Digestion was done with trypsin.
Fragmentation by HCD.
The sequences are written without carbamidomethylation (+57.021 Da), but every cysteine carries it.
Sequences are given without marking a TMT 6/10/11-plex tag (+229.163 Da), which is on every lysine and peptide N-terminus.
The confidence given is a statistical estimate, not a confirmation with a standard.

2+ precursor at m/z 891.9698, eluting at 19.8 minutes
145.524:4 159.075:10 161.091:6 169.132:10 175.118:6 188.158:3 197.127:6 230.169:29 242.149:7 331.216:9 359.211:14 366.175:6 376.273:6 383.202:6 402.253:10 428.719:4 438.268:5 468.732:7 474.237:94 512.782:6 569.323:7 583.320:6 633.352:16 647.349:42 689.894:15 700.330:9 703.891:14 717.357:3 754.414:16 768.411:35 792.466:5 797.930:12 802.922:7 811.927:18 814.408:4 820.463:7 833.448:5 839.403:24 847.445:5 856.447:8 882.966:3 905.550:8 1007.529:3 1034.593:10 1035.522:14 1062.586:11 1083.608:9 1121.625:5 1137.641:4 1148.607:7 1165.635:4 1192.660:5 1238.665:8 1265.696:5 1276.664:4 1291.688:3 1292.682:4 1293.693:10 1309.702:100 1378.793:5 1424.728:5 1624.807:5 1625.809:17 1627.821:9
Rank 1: EDPERPVLQIESAA
Est. probability: 0.99
Other contenders: none
Elemental formula: C74[13C]4H128N19[15N]O27
Monoisotopic mass: 1781.9362 Da
Precursor error: -6.3 ppm
Share of listed intensity explained: 69%
Order not shown by the fragments: P3-E4, R5-L8
What each peak is: int. SA (159.075); y2 (161.091); int. PV-28 (169.132); int. PV (197.127); tag ion (230.169); int. LQ (242.149); a1 (331.216); b1 (359.211); int. PER (383.202); int. PVLQ (438.268); b2 (474.237); b8^2 (583.320); b9^2 (647.349); b4 (700.330); b10^2 (703.891); b11^2 (768.411); b12-18^2 (802.922); b12^2 (811.927); b5-17 (839.403); b13^2 (847.445); precursor-18^2 (882.966); b7-17 (1035.522); y10 (1083.608); a8 (1137.641); b8-17 (1148.607); b8 (1165.635); a9 (1265.696); b9-17 (1276.664); y12-18 (1291.688); y12-17 (1292.682); b9 (1293.693); y12 (1309.702); y13 (1424.728)